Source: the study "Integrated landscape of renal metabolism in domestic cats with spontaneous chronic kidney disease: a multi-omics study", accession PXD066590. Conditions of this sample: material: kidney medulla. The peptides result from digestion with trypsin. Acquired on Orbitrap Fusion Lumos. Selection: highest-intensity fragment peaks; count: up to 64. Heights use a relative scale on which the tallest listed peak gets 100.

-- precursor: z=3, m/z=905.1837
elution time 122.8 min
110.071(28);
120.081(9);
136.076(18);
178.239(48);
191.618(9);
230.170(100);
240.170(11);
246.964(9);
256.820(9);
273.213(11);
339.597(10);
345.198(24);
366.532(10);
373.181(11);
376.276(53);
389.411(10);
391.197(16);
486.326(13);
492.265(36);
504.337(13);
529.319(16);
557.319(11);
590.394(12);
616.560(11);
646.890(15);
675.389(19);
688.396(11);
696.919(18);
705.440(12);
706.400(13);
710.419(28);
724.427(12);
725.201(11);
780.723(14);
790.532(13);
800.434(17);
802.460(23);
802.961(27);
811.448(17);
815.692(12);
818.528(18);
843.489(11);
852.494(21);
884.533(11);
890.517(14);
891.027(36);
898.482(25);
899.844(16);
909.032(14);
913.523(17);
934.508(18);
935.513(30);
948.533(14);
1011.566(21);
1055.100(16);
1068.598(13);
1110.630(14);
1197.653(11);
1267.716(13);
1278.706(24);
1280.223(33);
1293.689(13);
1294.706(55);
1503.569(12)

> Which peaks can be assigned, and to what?
376.28 y1+ +K(tmt), 504.34 y2+ +Q, 724.43 y4+ +GY, 811.45 y5+ +S, 898.48 y6+ +S, 1011.57 y7+ +L, 1110.63 y8+ +V, 1197.65 y9+ +S, 1294.71 y10+ +P, 890.52 y12++ +K(tmt)Q, 1055.10 y15++ +TLD, 345.20 b1+ +(tmt)-D, 492.27 b2+ +F, 706.40 b4+ +IT, 934.51 b6+ +LD, 710.42 b8++ +K(tmt)Q, 802.46 b10++ +PS, 486.33 y2-H2O+, 688.40 b4-H2O+, 843.49 b11-NH3++, 120.08 imm F, 136.08 imm Y, 230.17 tag ion, 802.96 b10++ iso1

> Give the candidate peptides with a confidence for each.
(tmt)-DFITLDK(tmt)QPSVLSSGYQK(tmt)
Estimated confidence: high, 99%

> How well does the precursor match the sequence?
By calculation the m/z is 905.1842, which means an error of -0.5 ppm.

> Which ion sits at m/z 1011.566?
That's y7+ at m/z 1011.566, in other words the last 7 residues (LSSGYQK), charge 1+.